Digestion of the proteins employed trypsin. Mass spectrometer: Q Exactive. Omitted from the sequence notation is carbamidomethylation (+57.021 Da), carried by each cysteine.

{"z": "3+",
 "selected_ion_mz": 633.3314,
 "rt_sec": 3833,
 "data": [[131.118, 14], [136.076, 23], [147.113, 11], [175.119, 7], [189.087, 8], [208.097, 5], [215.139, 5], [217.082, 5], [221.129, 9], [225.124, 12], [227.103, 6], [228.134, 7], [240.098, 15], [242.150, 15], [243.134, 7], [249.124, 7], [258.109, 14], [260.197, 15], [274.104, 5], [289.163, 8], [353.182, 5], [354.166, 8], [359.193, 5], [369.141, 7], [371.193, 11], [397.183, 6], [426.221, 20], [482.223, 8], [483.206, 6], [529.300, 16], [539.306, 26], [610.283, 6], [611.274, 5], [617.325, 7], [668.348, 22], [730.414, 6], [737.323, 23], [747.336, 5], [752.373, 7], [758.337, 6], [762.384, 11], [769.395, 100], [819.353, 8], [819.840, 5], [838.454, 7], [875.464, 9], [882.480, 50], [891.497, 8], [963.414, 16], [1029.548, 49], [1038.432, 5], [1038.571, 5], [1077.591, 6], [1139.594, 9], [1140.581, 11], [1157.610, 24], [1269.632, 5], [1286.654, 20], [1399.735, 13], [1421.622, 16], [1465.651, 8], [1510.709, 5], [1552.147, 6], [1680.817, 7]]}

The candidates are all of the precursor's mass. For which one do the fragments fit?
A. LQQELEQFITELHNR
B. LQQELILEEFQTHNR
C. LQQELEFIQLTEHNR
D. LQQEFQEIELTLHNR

A, LQQELEQFITELHNR. Match counts for b and y ions: 12 for A, 6 for B, 8 for C and 7 for D.

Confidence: 0.98
Annotation:
m/z 175.119: y1+
m/z 215.139: internal IT
m/z 225.124: b2-NH3+
m/z 240.098: internal QE-H2O
m/z 242.150: b2+
m/z 243.134: internal EL
m/z 258.109: internal QE
m/z 289.163: y2+
m/z 353.182: b3-NH3+
m/z 371.193: internal QEL
m/z 426.221: y3+
m/z 482.223: b4-NH3+
m/z 539.306: y4+
m/z 668.348: y5+
m/z 752.373: y6-NH3+
m/z 769.395: y6+
m/z 882.480: y7+
m/z 1029.548: y8+
m/z 1139.594: y9-H2O+
m/z 1140.581: y9-NH3+
m/z 1157.610: y9+
m/z 1269.632: y10-NH3+
m/z 1286.654: y10+
m/z 1399.735: y11+